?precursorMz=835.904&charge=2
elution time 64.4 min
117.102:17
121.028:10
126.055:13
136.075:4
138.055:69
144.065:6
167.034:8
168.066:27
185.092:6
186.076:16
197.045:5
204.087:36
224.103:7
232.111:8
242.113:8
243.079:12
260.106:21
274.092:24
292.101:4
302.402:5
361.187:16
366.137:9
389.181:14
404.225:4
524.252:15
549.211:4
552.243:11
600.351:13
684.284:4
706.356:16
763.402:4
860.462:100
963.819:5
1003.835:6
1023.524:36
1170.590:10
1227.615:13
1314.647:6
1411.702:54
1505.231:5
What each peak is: 136.08: immonium Y; 185.09: internal-PS; 224.10: internal-PSG-H2O; 232.11: a2; 242.11: internal-PSG; 260.11: b2; 389.18: internal-PSGF; 404.23: y3; 552.24: internal-PSGFY; 600.35: y5; 706.36: y12++; 860.46: y7; 1023.52: y8; 1170.59: y9; 1227.62: y10; 1314.65: y11; 1411.70: y12
Proposed peptide: VC[Carbamidomethyl]PSGFYPYPVQTR 99%
Mods: carbamidomethylation on C2
Elemental formula: C77H111N19O21S
Cleavages seen: 8 of 13
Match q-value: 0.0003
From protein: Complement factor B (CFB, P00751)
Organism: Homo sapiens
Precursor neutral mass: 1669.793 Da
Termini: one end was not made by the enzyme

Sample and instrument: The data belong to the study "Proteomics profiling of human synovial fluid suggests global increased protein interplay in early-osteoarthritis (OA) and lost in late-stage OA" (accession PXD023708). Sampled organism(s): Homo sapiens. Sample conditions: material: synovial fluid; clinical group: knee osteoarthritis. Digestion protease: trypsin. Acquisition: HCD on Q Exactive HF-X.